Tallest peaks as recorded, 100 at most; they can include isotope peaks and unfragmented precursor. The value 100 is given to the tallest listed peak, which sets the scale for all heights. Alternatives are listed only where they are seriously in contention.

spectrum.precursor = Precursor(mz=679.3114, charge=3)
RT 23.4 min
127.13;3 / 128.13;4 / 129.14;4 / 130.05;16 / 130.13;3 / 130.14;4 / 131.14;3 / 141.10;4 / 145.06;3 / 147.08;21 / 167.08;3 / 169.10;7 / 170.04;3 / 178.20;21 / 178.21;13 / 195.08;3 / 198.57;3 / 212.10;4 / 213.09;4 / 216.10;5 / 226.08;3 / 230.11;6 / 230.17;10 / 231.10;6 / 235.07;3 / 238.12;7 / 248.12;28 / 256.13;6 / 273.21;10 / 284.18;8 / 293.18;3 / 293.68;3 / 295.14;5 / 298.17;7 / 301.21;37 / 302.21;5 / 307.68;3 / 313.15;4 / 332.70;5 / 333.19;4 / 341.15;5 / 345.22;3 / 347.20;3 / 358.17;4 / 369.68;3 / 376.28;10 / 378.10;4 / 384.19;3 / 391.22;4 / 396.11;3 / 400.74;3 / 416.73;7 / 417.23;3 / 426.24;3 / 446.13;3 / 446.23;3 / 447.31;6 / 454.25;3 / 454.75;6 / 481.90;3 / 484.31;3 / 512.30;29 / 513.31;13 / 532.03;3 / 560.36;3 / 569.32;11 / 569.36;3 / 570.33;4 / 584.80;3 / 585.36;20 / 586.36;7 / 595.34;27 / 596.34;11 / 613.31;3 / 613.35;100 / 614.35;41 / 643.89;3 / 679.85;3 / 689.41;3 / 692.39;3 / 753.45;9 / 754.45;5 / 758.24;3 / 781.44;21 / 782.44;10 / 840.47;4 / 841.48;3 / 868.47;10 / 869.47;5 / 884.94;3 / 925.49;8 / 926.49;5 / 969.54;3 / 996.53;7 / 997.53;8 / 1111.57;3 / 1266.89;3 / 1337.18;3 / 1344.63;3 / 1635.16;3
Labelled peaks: y1 147.08; y2 248.12; b1 301.21; b3 512.30; b4 613.35; b6 781.44; b7 868.47; b8 925.49; b9 996.53; y2-H2O 230.11; y2-NH3 231.10; y3-H2O 358.17; b4-H2O 595.34; b5-H2O 692.39; a1 273.21; a3 484.31; a4 585.36; a6 753.45; a7 840.47; int PA-CO 141.10; int SG 145.06; int PA 169.10; int PN 212.10; int NT 216.10; int SM[Oxidation] 235.07; int PAS-H2O 238.12; int PAS 256.13; int PNT-H2O 295.14; int PNT 313.15; int NTPA 384.19; tag ion 230.17; reporter 127.13; reporter 128.13; reporter 129.14; reporter 130.13; reporter 130.14; reporter 131.14; b1 isotope 302.21; b3 isotope 513.31; a4 isotope 586.36; b4-H2O isotope 596.34; b4 isotope 614.35; a6 isotope 754.45; b6 isotope 782.44; a7 isotope 841.48; b7 isotope 869.47; b8 isotope 926.49; b9 isotope 997.53
Best hit: [TMT6plex]-APNTPASGANGDGSM[Oxidation]SQTQ
Certainty: secure, 99%
Chemical formula: C77[13C]4H131N24[15N]O34S
Share of listed intensity explained: 70%
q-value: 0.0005
Protein: Protease 1 (P15636)
Species: Achromobacter lyticus
Stretches of unproven order: P2-N3, P5-A6, N10-Q17

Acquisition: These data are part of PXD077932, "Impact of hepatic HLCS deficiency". The specimen is from Mus musculus. Conditions of this sample: run type: fraction series; material: liver; genotype: Hlcs floxed; time: 24 h fasted; tmt mix: eGFP-injected control and iCre-injected Hlcs liver knockout; fraction: 4. The enzyme used for digestion was trypsin. Instrument = Orbitrap Fusion Lumos; fragmentation = HCD.